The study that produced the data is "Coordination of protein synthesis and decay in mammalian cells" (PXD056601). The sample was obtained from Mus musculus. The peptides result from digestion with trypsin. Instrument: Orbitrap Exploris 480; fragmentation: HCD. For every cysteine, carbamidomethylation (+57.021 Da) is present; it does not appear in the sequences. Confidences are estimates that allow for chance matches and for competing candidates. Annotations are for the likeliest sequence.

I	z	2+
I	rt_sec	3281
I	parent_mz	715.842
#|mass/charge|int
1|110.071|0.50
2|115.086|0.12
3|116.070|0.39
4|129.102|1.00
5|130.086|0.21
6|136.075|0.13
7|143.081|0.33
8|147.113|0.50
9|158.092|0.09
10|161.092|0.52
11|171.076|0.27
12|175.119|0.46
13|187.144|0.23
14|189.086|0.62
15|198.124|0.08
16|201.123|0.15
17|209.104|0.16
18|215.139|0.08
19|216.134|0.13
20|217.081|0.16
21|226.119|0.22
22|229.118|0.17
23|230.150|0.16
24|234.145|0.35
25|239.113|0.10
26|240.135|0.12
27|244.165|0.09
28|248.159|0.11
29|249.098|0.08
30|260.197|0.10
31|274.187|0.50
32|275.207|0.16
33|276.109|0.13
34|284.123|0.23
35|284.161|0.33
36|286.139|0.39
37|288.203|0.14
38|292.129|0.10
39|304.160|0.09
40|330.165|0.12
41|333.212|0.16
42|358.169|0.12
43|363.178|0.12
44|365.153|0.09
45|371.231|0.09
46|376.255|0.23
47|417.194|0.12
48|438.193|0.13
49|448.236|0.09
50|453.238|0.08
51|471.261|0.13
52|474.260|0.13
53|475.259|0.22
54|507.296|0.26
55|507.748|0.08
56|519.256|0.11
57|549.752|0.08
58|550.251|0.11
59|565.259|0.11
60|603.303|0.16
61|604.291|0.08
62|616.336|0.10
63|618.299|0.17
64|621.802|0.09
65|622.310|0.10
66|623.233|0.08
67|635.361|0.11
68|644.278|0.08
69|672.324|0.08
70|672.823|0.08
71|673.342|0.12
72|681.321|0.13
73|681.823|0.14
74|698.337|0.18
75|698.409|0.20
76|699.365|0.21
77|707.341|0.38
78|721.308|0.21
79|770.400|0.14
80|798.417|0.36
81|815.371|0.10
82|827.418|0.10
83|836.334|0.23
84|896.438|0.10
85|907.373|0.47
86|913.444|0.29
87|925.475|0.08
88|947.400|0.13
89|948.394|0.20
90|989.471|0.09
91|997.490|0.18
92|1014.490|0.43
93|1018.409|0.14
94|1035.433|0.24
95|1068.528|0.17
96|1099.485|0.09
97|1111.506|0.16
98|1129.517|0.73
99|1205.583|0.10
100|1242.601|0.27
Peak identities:
y1: 147.113
y2: 275.207
y3: 376.255
y4: 507.296
y6: 798.417
y7: 913.444
y8: 1014.490
y8^2: 507.748
y9: 1129.517
y9^2: 565.259
y10: 1242.601
y10^2: 621.802
y11^2: 672.324
b2: 189.086
b4: 417.194
y1-H2O: 129.102
y1-NH3: 130.086
y9-H2O: 1111.506
b2-H2O: 171.076
b3-H2O: 284.161
b8-NH3: 907.373
a2: 161.092
internal TLD: 330.165
imm Y: 136.075
y11^2 isotope: 672.823
Peptide call: STLDTDYQMTKK, 99%
Calculated mass: 1429.6759 Da; Protein match: Adenosine deaminase (Ada, P03958); Position in protein: 302-313; Protein's organism: Mus musculus; Observed mass: 1429.669 Da; Order not shown by the fragments: Y7-Q8